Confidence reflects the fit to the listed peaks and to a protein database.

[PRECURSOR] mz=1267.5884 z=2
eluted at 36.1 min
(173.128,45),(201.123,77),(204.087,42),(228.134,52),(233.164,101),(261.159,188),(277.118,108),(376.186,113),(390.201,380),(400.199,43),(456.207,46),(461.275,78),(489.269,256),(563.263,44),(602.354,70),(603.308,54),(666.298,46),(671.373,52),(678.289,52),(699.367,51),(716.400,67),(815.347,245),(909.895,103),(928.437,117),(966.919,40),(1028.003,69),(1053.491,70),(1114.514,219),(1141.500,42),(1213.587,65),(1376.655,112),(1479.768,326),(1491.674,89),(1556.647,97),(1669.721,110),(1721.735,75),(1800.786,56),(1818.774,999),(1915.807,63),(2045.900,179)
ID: IFEVLNPDDDYVWIHDYHLM
Estimated confidence: 99%
Error: -0.1 ppm
Bonds covered: 15 of 19
Cleavage: one end was not made by the enzyme
Stretches of unproven order: I1-F2, H18-M20
Marked peaks: 228.134 (internal LN), 233.164 (a2), 261.159 (b2), 277.118 (internal FE), 376.186 (internal FEV), 390.201 (b3), 400.199 (y3), 461.275 (a4), 489.269 (b4), 563.263 (y4), 602.354 (b5), 678.289 (y5), 699.367 (b6-NH3), 716.400 (b6), 815.347 (y6), 909.895 (y14^2+), 928.437 (y7), 966.919 (y15^2+), 1114.514 (y8), 1141.500 (b10-NH3), 1213.587 (y9), 1376.655 (y10), 1491.674 (y11), 1721.735 (y13), 1800.786 (y14-H2O), 1818.774 (y14), 1915.807 (y15-NH3), 2045.900 (y16)

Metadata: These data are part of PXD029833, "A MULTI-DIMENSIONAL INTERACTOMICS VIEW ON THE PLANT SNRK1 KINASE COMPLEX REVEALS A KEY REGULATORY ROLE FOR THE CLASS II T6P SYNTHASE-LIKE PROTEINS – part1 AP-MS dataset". The sample is from Arabidopsis thaliana. The protease used was trypsin.